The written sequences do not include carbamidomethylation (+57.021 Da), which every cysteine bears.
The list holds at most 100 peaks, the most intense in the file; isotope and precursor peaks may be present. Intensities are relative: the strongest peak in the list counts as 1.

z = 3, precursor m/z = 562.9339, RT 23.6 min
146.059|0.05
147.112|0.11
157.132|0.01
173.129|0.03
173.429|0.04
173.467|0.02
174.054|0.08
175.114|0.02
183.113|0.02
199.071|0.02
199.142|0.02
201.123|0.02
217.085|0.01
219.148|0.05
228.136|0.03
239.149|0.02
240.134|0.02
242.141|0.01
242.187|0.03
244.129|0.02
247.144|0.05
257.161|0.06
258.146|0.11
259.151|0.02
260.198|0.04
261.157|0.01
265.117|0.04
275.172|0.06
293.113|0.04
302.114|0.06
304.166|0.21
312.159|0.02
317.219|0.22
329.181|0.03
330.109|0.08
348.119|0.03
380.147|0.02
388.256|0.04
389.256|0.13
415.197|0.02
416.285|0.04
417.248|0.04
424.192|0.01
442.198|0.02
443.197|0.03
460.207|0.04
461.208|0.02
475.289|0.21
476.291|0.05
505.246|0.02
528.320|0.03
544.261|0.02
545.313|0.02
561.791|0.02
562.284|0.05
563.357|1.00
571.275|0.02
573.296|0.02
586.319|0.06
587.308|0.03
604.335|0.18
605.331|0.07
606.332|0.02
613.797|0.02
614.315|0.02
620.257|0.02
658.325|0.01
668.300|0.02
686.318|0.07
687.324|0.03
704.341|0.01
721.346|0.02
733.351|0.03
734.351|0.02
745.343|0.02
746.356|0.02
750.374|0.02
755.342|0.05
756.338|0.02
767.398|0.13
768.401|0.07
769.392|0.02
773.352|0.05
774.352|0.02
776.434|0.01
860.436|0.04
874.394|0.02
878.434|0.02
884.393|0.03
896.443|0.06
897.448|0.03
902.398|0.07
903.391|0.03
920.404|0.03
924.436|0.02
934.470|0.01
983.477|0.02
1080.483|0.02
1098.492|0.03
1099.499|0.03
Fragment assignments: 147.112 (y1 +K); 275.172 (y2 +Q); 388.256 (y3 +L); 475.289 (y4 +S); 604.335 (y5 +E); 767.398 (y6 +Y); 896.443 (y7 +E); 983.477 (y8 +S); 1098.492 (y9 +D); 613.797 (y10++ +K); 348.119 (b2 +EW[Dioxidation]); 920.404 (b7); 257.161 (y2-H2O); 258.146 (y2-NH3); 586.319 (y5-H2O); 587.308 (y5-NH3); 750.374 (y6-NH3); 878.434 (y7-H2O); 1080.483 (y9-H2O); 330.109 (b2-H2O); 443.197 (b3-H2O); 686.318 (b5-H2O); 773.352 (b6-H2O); 902.398 (b7-H2O); 329.181 (internal SLQ); 380.147 (internal SEY); 460.207 (internal KDSE); 259.151 (y2-NH3 isotope); 461.208 (internal KDSE isotope); 476.291 (y4 isotope); 687.324 (b5-H2O isotope); 768.401 (y6 isotope); 774.352 (b6-H2O isotope); 897.448 (y7 isotope); 1099.499 (y9 isotope)
Peptide call: EW[Dioxidation]LKDSEYESLQK, 90%
Formula: C74H111N17O28; Calculated mass: 1685.7784 Da; Precursor mass error: +0.8 ppm; Protein: UDP-4-keto-6-deoxy-N-acetylglucosamine 4-aminotransferase (pseC, D5RFF7); Position in protein: 289-301; Residues the ladder does not order: E1-W2

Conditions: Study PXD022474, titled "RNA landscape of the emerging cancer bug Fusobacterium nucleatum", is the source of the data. The sample is from Fusobacterium nucleatum subsp. nucleatum ATCC 23726. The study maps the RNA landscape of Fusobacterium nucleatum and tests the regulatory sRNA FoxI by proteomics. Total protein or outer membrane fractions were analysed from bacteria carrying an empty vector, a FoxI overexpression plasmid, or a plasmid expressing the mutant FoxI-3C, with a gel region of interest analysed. Conditions of this sample: strain: ATCC 23726. Proteins were subjected to digestion with trypsin. The mass spectrometer used was Orbitrap Fusion, with HCD as the fragmentation method.